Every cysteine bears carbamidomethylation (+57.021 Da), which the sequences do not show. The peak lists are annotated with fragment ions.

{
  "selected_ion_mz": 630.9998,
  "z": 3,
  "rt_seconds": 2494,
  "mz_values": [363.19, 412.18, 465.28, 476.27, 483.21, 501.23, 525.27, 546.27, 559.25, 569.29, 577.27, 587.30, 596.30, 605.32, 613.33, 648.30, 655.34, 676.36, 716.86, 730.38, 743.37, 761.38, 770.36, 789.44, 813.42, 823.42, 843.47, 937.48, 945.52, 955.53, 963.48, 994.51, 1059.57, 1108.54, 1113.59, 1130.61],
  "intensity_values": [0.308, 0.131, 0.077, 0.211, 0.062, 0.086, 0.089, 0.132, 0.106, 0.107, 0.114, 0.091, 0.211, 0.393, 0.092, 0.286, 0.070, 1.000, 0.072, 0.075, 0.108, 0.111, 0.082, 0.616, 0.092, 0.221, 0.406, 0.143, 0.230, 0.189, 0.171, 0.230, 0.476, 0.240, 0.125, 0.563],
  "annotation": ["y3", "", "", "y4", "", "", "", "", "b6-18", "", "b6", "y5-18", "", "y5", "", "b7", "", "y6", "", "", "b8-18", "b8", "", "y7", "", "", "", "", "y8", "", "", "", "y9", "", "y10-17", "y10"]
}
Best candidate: FAAGTEAIANK[+27.9949]LAELSEK (prob. 0.90)
PTMs: formylation on K11
Mass error: +2.2 ppm
Intensity explained: 61%
Species: Arabidopsis thaliana
Precursor neutral mass: 1889.978 Da

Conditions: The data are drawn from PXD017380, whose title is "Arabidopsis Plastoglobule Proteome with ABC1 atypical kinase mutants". The sample material stems from Arabidopsis thaliana. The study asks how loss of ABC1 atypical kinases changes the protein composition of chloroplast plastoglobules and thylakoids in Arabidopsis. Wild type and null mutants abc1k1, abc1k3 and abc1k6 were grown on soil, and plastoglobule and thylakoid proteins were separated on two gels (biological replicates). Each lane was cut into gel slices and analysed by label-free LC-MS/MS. Recorded for this sample: strain: Col-0; time: 2.5 weeks growth; medium: soil, 16 hour photoperiod. The sample was digested using trypsin. These spectra were measured on Q Exactive.